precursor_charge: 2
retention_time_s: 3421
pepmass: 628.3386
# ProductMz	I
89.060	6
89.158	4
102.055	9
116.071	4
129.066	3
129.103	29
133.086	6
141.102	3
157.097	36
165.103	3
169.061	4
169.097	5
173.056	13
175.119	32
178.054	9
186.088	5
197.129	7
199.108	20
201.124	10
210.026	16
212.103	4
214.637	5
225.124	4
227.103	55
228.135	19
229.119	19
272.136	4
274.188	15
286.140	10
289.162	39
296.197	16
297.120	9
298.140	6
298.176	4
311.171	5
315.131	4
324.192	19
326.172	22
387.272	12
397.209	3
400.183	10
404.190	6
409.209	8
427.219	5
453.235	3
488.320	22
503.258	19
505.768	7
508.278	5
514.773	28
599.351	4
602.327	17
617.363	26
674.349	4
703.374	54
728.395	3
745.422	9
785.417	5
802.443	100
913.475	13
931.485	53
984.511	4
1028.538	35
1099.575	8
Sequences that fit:
- (+43.01)-IAPEVTVVDNR | 90%
Mods: carbamylation on the N-terminus; Formula: C53H90N16O19; Theoretical neutral mass: 1254.6568 Da; Precursor mass error: +4.6 ppm; Share of listed intensity explained: 70%; Source protein: DUF2589 domain-containing protein (NITINOP_2017, A0A0S4KUK3); Protein's organism: Candidatus Nitrospira; Measured neutral mass: 1254.663 Da; Stretches of unproven order: none
Interpreted peaks:
mz,ion
102.055,imm(E)
129.103,a_1
141.102,AP-CO internal
157.097,b_1
169.097,AP internal
175.119,y_1
199.108,PE-CO internal
201.124,VT internal
227.103,PE internal
228.135,b_2
229.119,EV internal
272.136,y_2-NH3
289.162,y_2
298.140,APE internal
326.172,PEV internal
397.209,APEV internal
404.190,y_3
427.219,PEVT internal
503.258,y_4
505.768,y_9-H2O++
514.773,y_9++
602.327,y_5
703.374,y_6
785.417,y_7-NH3
802.443,y_7
913.475,y_8-H2O
931.485,y_8
1028.538,y_9
1099.575,y_10

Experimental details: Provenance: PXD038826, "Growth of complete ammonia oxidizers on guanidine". The sample comes from Candidatus Nitrospira inopinata. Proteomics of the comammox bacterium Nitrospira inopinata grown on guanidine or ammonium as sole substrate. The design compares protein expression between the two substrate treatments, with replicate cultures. Protein cleavage by trypsin. Mass spectrometer: Q Exactive HF. Fragmentation method: HCD.